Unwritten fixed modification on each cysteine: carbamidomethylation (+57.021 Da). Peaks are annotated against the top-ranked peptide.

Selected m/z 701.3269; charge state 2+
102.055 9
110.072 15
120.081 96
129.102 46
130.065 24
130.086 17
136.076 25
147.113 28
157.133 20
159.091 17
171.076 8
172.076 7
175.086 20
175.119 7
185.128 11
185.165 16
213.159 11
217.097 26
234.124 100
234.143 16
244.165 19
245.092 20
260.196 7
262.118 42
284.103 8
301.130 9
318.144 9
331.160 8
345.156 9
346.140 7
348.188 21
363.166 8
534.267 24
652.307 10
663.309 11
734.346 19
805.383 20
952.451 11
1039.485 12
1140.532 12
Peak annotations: 147.113 y1; 234.143 y2; 348.188 y3; 534.267 y4; 663.309 y5; 734.346 y6; 805.383 y7; 952.451 y8; 1039.485 y9; 1140.532 y10; 262.118 b2; 363.166 b3; 129.102 y1-H2O; 130.086 y1-NH3; 331.160 y3-NH3; 245.092 b2-NH3; 345.156 b3-H2O; 346.140 b3-NH3; 234.124 a2; 301.130 int(WN); 102.055 imm. E; 120.081 imm. F; 159.091 imm. W
Rank 1: NFTSFAAEWNSK - firm, 99%
Modified residues: none
Molecular formula: C64H88N16O20
Monoisotopic mass: 1400.6361 Da
Error: +2.3 ppm
Explained intensity: 70%
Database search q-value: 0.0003
Precursor neutral mass: 1400.639 Da
Order not fixed by the main ion series: N1-F2

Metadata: Digestion protease: trypsin. The measurements used Q Exactive as the mass spectrometer and HCD for fragmentation.